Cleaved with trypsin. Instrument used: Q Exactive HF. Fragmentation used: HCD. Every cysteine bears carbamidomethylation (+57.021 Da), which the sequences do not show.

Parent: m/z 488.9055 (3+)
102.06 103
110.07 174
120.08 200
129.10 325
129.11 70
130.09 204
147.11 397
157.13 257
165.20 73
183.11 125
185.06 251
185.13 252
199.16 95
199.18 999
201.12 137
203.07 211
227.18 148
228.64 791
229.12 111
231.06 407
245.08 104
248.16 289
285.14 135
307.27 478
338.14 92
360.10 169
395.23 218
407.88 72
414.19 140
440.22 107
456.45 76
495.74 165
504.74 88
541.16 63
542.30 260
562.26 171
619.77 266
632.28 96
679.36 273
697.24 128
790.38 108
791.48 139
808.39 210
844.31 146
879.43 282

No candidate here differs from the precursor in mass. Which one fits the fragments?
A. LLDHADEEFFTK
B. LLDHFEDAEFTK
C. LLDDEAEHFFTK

Answer C: LLDDEAEHFFTK. Matched b and y ions stand at 7 for A, 6 for B and 12 for C.

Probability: 0.99
Explained peaks: y1 +K = 147.11, y2 +T = 248.16, y3 +F = 395.23, y4 +F = 542.30, y5 +H = 679.36, y6 +E = 808.39, y7 +A = 879.43, y7 2+ = 440.22, y8 2+ +E = 504.74, y9 2+ +D = 562.26, y10 2+ +D = 619.77, b2 +LL = 227.18, y1-H2O = 129.10, y1-NH3 = 130.09, y8-H2O 2+ = 495.74, a2 = 199.18, int. LD-CO = 201.12, int. DD-CO = 203.07, int. LD = 229.12, int. DD = 231.06, int. DE = 245.08, int. AEH = 338.14, int. DDE = 360.10, E immonium = 102.06, H immonium = 110.07, F immonium = 120.08